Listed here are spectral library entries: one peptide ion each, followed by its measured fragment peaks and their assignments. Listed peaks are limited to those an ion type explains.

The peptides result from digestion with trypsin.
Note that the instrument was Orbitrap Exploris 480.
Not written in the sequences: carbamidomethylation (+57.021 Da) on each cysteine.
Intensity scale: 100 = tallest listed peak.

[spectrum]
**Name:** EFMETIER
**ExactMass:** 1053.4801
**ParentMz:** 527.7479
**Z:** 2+
MZ	Abund	Annotation
120.0807	22	immonium F
158.0922	2	y(1)-NH3
175.1189	20	y(1)
187.1444	1	TI-CO internal
213.0872	2	ET-H2O internal
215.1394	2	TI internal
231.0990	1	ET internal
233.0959	5	ME-CO internal
243.1343	2	IE internal
249.1237	48	a(2)
259.1084	8	b(2)-H2O
261.0907	11	ME internal
277.1187	12	b(2)
286.1516	1	y(2)-H2O
287.1352	6	y(2)-NH3
304.1616	13	y(2)
344.1263	4	MET-H2O internal
362.1370	4	MET internal
390.1484	9	b(3)-H2O
400.2185	3	y(3)-NH3
417.2454	18	y(3)
500.2839	3	y(4)-H2O
501.2679	2	y(4)-NH3
518.2929	83	y(4)
629.3248	33	y(5)-H2O
647.3354	94	y(5)
760.3640	10	y(6)-H2O
778.3757	100	y(6)
925.4441	6	y(7)
Chance of being right: 0.99

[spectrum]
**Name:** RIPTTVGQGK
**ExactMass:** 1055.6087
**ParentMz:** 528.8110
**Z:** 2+
MZ	Abund	Annotation
129.1020	5	y(1)-H2O
130.0861	2	y(1)-NH3
147.1125	3	y(1)
186.1235	2	y(2)-H2O
204.1342	10	y(2)
242.1974	2	a(2)
270.1926	3	b(2)
314.1822	1	y(3)-H2O
315.1661	3	y(3)-NH3
332.1926	1	y(3)
372.1867	2	y(4)-NH3
389.2138	6	y(4)
468.2918	2	b(4)
488.2819	1	y(5)
519.8057	4	precursor-H2O 2+
551.3285	2	b(5)-H2O
569.3399	7	b(5)
589.3303	1	y(6)
640.4127	8	a(6)
668.4077	10	b(6)
697.4343	2	a(7)
725.4290	13	b(7)
770.4039	1	y(8)-NH3
787.4296	6	y(8)
825.4924	10	a(8)
853.4872	16	b(8)
882.5133	3	a(9)
893.4839	1	b(9)-NH3
900.5122	1	y(9)
910.5082	9	b(9)
1056.6135	100	precursor
Chance of being right: 0.99

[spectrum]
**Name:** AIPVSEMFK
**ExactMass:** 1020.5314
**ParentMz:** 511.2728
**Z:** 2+
MZ	Abund	Annotation
120.0807	78	immonium F
129.1021	20	y(1)-H2O
130.0863	7	y(1)-NH3
147.1128	15	y(1)
157.1334	60	a(2)
185.1284	22	b(2)
294.1811	10	y(2)
348.1224	11	SEM internal
413.2033	12	PVSE internal
425.2221	8	y(3)
544.2430	7	PVSEM internal
641.2960	78	y(5)
740.3645	49	y(6)
837.4202	100	y(7)
Chance of being right: 0.99

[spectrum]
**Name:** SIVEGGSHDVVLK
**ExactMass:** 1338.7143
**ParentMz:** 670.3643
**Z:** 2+
MZ	Abund	Annotation
110.0712	16	immonium H
129.1021	28	y(1)-H2O
130.0861	15	y(1)-NH3
147.1127	29	y(1)
173.1283	89	a(2)
185.1647	12	IV-CO internal
201.1234	79	b(2)
213.1601	6	IV internal
229.1183	12	VE internal
260.1971	12	y(2)
300.1918	16	b(3)
458.3339	7	y(4)
573.3615	8	y(5)
710.4191	10	y(6)
797.4500	9	y(7)
854.4728	13	y(8)
882.4002	11	b(9)
911.4938	93	y(9)
953.4709	6	a(10)
981.4670	14	b(10)
1022.5251	40	y(10)-H2O
1040.5363	100	y(10)
1080.5317	17	b(11)
1121.6019	6	y(11)-H2O
1139.6051	96	y(11)
Chance of being right: 0.99